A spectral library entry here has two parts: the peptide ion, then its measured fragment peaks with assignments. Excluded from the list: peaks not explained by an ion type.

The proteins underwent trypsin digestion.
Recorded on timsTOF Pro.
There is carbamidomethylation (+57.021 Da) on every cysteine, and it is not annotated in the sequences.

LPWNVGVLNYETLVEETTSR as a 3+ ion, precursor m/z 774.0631
  m/z 363.194 (6) [y3]
  m/z 398.179 (5) [int PWN]
  m/z 464.241 (11) [y4]
  m/z 467.743 (5) [y8++]
  m/z 497.247 (5) [int PWNV]
  m/z 554.268 (5) [int PWNVG]
  m/z 582.340 (3) [a5]
  m/z 593.286 (31) [y5]
  m/z 610.328 (12) [b5]
  m/z 667.359 (4) [b6]
  m/z 704.318 (7) [y6-H2O]
  m/z 722.326 (100) [y6]
  m/z 766.424 (35) [b7]
  m/z 803.384 (6) [y7-H2O]
  m/z 821.395 (87) [y7]
  m/z 862.474 (4) [b8-NH3]
  m/z 879.504 (20) [b8]
  m/z 934.476 (29) [y8]
  m/z 993.544 (35) [b9]
  m/z 1017.523 (4) [y9-H2O]
  m/z 1035.526 (41) [y9]
  m/z 1146.558 (4) [y10-H2O]
  m/z 1156.610 (31) [b10]
  m/z 1285.657 (12) [b11]
  m/z 1368.675 (10) [b12-H2O]
  m/z 1481.774 (15) [b13-H2O]
Assignment confidence: confident, 99%